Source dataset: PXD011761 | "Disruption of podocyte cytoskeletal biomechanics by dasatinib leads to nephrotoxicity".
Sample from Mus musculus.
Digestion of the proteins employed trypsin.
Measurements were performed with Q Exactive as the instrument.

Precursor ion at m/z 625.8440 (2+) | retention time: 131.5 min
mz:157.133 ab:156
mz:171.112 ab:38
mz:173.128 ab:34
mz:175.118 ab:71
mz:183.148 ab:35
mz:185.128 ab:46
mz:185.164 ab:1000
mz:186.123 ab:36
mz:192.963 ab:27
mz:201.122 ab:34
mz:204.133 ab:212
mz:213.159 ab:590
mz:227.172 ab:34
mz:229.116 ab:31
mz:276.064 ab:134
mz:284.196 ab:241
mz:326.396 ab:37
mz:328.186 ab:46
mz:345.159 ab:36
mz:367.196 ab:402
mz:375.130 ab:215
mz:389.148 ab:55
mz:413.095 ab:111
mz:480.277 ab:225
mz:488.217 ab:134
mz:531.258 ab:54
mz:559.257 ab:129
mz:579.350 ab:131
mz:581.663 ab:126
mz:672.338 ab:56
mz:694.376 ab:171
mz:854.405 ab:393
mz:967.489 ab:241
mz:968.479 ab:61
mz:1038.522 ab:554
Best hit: LVALC[+57.0215]DVLYGK [confident]
Modified residues: carbamidomethylation on C5 | Monoisotopic mass: 1249.6740 Da | Mass error: -0.5 ppm | Protein match: ADP-ribosyl cyclase/cyclic ADP-ribose hydrolase 2 (Bst1, Q64277) | Location: 119-129 | Stretches of unproven order: L1-V2, G10-K11
What each peak is: 204.133 [y2], 367.196 [y3], 480.277 [y4], 579.350 [y5], 694.376 [y6], 854.405 [y7], 967.489 [y8], 1038.522 [y9], 213.159 [b2], 284.196 [b3], 672.338 [b6], 186.123 [y2-H2O], 185.164 [a2], 157.133 [AL-CO internal], 171.112 [VA internal], 185.128 [AL internal], 276.064 [C[+57.0215]D internal], 328.186 [DVL internal], 345.159 [ALC[+57.0215] internal], 375.130 [C[+57.0215]DV internal], 389.148 [LC[+57.0215]D internal], 488.217 [LC[+57.0215]DV internal]